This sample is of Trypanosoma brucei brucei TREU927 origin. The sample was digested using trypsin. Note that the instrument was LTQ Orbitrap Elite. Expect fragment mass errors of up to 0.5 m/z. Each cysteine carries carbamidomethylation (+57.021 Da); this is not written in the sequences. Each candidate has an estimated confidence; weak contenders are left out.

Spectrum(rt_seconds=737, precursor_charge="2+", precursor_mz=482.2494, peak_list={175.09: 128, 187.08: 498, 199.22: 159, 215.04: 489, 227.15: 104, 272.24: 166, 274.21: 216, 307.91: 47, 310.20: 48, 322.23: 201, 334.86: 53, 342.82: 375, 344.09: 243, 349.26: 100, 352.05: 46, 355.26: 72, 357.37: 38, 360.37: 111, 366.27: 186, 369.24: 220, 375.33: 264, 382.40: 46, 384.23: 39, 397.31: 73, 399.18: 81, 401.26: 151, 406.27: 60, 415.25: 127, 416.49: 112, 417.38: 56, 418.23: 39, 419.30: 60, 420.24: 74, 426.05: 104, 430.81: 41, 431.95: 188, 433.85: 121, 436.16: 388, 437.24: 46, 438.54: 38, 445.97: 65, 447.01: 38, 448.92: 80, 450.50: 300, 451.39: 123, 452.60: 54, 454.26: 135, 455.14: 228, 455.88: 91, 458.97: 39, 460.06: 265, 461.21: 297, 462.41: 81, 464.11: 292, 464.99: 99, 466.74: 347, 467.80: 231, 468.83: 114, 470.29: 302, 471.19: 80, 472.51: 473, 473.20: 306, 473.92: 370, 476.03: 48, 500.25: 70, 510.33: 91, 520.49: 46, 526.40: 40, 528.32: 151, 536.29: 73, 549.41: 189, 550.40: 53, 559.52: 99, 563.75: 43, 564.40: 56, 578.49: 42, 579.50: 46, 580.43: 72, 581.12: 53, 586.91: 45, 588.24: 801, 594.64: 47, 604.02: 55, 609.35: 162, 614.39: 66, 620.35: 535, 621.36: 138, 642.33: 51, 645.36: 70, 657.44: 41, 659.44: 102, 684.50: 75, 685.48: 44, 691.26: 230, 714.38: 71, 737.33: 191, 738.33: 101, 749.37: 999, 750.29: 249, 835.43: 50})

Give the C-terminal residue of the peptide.
R (arginine).

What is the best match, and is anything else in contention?
TLEALNM[Oxidation]R
Estimated probability: 0.99
Runners-up: none

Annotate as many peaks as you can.
175.09 -> y1 | 187.08 -> a2 | 215.04 -> b2 | 322.23 -> y2 | 344.09 -> b3 | 375.33 -> y6^2 | 397.31 -> b4-H2O | 415.25 -> b4 | 431.95 -> y7^2 | 436.16 -> y3 | 437.24 -> y3 iso1 | 473.20 -> precursor-H2O^2 | 510.33 -> b5-H2O | 528.32 -> b5 | 549.41 -> y4 | 550.40 -> y4 iso1 | 620.35 -> y5 | 621.36 -> y5 iso1 | 642.33 -> b6 | 749.37 -> y6 | 750.29 -> y6 iso1

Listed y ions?
y1, y2, y3, y4, y5, y6 and y7.